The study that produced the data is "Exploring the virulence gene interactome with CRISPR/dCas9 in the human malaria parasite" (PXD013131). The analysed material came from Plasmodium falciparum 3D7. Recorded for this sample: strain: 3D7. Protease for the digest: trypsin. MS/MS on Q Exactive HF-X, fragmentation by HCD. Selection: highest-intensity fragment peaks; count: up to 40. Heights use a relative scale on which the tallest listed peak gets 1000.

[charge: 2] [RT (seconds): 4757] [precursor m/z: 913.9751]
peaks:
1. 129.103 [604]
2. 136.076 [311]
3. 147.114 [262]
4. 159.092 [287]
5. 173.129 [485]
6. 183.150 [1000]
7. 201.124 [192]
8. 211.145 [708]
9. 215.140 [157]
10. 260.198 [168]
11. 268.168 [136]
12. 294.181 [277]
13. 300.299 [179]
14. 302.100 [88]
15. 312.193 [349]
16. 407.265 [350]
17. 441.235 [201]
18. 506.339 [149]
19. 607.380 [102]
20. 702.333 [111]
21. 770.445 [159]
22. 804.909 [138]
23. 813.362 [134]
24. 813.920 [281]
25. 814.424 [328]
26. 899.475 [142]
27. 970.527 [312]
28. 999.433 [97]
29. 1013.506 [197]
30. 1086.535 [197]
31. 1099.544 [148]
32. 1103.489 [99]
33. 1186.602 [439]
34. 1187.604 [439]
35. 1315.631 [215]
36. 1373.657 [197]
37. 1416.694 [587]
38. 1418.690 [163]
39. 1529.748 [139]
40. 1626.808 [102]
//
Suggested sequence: SIPLTESEAEYTVFLK
Estimated probability: 0.99
Could also be: none close
Modified residues: none
Calculated monoisotopic mass: 1825.9349 Da
Bond coverage: 13 of 15
Protein: Coatomer subunit gamma (PF3D7_1145100, Q8IHR6)
Position in protein: 805-820
Species: Plasmodium falciparum
Precursor neutral mass: 1825.936 Da
Residues the ladder does not order: S1-I2, S7-E8
Fragment assignments:
* 129.103 = y1-H2O
* 136.076 = Y immonium
* 147.114 = y1
* 173.129 = a2
* 183.150 = internal IP-CO
* 201.124 = b2
* 211.145 = internal IP
* 215.140 = internal LT
* 260.198 = y2
* 294.181 = internal PLT-H2O
* 312.193 = internal PLT
* 407.265 = y3
* 441.235 = internal PLTE
* 506.339 = y4
* 607.380 = y5
* 770.445 = y6
* 804.909 = y14-H2O(2+)
* 813.920 = y14(2+)
* 814.424 = y14(2+) iso1
* 899.475 = y7
* 970.527 = y8
* 1186.602 = y10
* 1187.604 = y10 iso1
* 1315.631 = y11
* 1416.694 = y12
* 1529.748 = y13
* 1626.808 = y14